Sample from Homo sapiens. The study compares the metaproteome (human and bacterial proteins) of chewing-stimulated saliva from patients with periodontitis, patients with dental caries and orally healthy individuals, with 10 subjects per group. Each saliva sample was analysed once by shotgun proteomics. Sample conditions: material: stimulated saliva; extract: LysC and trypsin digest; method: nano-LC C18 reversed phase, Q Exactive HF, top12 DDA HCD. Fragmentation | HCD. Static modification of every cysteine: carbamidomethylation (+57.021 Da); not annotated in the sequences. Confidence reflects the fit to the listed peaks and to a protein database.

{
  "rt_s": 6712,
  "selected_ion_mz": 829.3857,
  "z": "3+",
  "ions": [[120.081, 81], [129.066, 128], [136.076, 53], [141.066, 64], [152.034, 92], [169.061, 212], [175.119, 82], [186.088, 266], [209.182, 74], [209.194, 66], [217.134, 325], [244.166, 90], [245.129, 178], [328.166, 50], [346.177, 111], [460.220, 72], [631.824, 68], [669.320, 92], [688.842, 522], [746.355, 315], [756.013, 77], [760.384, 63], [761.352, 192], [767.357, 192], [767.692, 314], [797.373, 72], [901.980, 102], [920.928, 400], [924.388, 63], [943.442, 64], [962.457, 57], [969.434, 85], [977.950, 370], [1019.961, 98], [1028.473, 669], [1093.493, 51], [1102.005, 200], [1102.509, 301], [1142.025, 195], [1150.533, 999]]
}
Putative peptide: GQPFTNWYDNGSNQVAFGRGNR at M+1
Probability: 0.90
Calculated monoisotopic mass: 2484.1319 Da
Stretches of unproven order: G1-Q2, W7-Y8, G11-N21
Ions assigned: [(175.119, "y1"), (631.824, "y12^2+"), (688.842, "y13^2+"), (746.355, "y14^2+"), (920.928, "y16^2+"), (977.950, "y17^2+"), (1028.473, "y18^2+"), (1102.005, "y19^2+"), (1150.533, "y20^2+"), (767.357, "y20^3+"), (186.088, "b2"), (760.384, "y7-NH3"), (969.434, "y17-NH3^2+"), (1019.961, "y18-NH3^2+"), (1093.493, "y19-NH3^2+"), (1142.025, "y20-NH3^2+"), (169.061, "b2-NH3"), (217.134, "internal-PF-CO"), (245.129, "internal-PF"), (328.166, "internal-PFT-H2O"), (346.177, "internal-PFT"), (460.220, "internal-PFTN"), (120.081, "F immonium"), (136.076, "Y immonium"), (767.692, "y20^3+ isotope"), (1102.509, "y19^2+ isotope")]